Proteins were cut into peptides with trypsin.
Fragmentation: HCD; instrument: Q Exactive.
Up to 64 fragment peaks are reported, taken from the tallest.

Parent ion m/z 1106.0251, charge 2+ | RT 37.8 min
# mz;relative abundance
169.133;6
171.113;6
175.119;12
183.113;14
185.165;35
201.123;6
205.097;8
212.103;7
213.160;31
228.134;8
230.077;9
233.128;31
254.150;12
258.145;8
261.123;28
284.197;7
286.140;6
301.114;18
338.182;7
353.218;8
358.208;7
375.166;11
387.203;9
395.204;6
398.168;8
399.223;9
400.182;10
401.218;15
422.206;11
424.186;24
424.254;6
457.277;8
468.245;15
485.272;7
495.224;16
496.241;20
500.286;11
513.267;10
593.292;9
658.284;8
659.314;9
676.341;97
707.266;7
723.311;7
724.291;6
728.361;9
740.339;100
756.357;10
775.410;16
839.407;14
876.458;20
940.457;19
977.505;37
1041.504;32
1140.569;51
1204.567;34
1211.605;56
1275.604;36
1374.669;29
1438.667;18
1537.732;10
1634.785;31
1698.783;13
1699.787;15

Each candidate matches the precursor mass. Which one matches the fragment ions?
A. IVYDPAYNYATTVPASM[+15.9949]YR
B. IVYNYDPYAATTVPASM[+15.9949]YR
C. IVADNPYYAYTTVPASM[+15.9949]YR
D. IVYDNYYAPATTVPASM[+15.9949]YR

C, sequence IVADNPYYAYTTVPASM[+15.9949]YR. Ion types: b and y; matched: 8 for A, 7 for B, 14 for C and 7 for D.

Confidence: 0.99
Ions assigned: 175.119 = y1, 185.165 = a2, 213.160 = b2, 284.197 = b3, 286.140 = int(VAD), 301.114 = int(ADN), 338.182 = y2, 375.166 = int(NPY), 398.168 = int(YYA), 399.223 = b4, 400.182 = int(VADN), 424.186 = int(PYY), 485.272 = a5, 495.224 = int(PYYA), 496.241 = b5-NH3, 513.267 = b5, 593.292 = b6-NH3, 658.284 = int(PYYAY), 676.341 = y6-CH4SO, 723.311 = y6-NH3, 740.339 = y6, 756.357 = b7-NH3, 775.410 = y7-CH4SO, 839.407 = y7, 876.458 = y8-CH4SO, 940.457 = y8, 977.505 = y9-CH4SO, 1041.504 = y9, 1140.569 = y10-CH4SO, 1204.567 = y10, 1211.605 = y11-CH4SO, 1275.604 = y11, 1374.669 = y12-CH4SO, 1438.667 = y12, 1537.732 = y13-CH4SO, 1634.785 = y14-CH4SO, 1698.783 = y14, 1699.787 = y14 isotope